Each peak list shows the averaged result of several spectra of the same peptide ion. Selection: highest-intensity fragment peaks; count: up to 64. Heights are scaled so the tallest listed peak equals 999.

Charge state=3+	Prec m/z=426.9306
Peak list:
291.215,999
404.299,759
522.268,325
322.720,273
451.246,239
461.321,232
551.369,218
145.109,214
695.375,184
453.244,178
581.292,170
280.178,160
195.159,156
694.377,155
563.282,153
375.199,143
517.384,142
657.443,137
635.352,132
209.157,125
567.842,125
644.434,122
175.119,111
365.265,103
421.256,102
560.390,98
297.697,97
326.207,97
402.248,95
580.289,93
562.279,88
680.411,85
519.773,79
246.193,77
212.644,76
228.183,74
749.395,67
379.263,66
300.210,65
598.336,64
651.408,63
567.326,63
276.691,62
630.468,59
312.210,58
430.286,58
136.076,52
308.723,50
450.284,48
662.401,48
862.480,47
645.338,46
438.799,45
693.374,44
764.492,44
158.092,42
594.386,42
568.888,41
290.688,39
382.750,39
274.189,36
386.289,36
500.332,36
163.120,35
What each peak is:
145.11: whole tag
158.09: y1-NH3
175.12: y1
209.16: b1++
322.72: b3++
375.20: y3
379.26: b4++
421.26: p-NH3+++
522.27: y4
635.35: y5
644.43: b3
749.40: y6
862.48: y7
Candidates, best first:
1. [iTRAQ4plex]-K[iTRAQ4plex]LNLFAER (confidence 0.99)
Elemental formula: C53[13C]6H99N15[15N]2O14 | Matched intensity: 22% | Bond coverage: 6 of 7 | Order taken from the database: A6-E7

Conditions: Species sampled: Plasmodium falciparum. Fragmented using HCD.